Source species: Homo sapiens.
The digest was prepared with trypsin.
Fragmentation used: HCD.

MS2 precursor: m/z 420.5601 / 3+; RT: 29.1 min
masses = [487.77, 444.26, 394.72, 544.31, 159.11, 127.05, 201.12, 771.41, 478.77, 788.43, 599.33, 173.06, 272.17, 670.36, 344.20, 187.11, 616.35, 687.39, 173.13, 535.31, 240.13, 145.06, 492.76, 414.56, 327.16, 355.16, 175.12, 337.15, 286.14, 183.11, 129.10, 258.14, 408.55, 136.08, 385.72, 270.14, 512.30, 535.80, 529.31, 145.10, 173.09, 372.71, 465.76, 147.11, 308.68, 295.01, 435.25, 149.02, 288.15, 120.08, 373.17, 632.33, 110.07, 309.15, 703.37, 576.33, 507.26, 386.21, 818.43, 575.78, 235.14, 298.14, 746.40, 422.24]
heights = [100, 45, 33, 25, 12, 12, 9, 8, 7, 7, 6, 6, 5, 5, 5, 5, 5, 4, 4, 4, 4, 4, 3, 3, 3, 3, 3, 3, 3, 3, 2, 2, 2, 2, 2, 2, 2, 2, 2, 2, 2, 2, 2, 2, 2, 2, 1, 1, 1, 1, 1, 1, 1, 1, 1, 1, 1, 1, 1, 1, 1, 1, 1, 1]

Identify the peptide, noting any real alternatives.
GDLSVTASTRPR
Reliability: 0.99

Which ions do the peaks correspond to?
m/z 175.12: y1
m/z 272.17: y2
m/z 529.31: y4
m/z 616.35: y5
m/z 308.68: y5^2
m/z 687.39: y6
m/z 344.20: y6^2
m/z 788.43: y7
m/z 394.72: y7^2
m/z 444.26: y8^2
m/z 487.77: y9^2
m/z 544.31: y10^2
m/z 173.06: b2
m/z 286.14: b3
m/z 373.17: b4
m/z 512.30: y4-NH3
m/z 599.33: y5-NH3
m/z 670.36: y6-NH3
m/z 771.41: y7-NH3
m/z 385.72: y7-H2O^2
m/z 386.21: y7-NH3^2
m/z 435.25: y8-H2O^2
m/z 478.77: y9-H2O^2
m/z 535.31: y10-H2O^2
m/z 535.80: y10-NH3^2
m/z 355.16: b4-H2O
m/z 145.06: a2
m/z 258.14: a3
m/z 414.56: prec-H2O^3
m/z 145.10: int. TA-CO
m/z 159.11: int. SV-CO
m/z 173.09: int. TA
m/z 173.13: int. LS-CO
m/z 183.11: int. LS-H2O
m/z 187.11: int. SV
m/z 201.12: int. LS
m/z 270.14: int. SVT-H2O
m/z 288.15: int. SVT

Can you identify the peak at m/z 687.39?
At m/z 687.39 the ion is y6, which denotes the last 6 residues (ASTRPR), charge 1+.

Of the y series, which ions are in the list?
y1, y2, y4, y5, y6, y7, y8, y9 and y10.

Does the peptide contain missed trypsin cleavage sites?
Count: 0.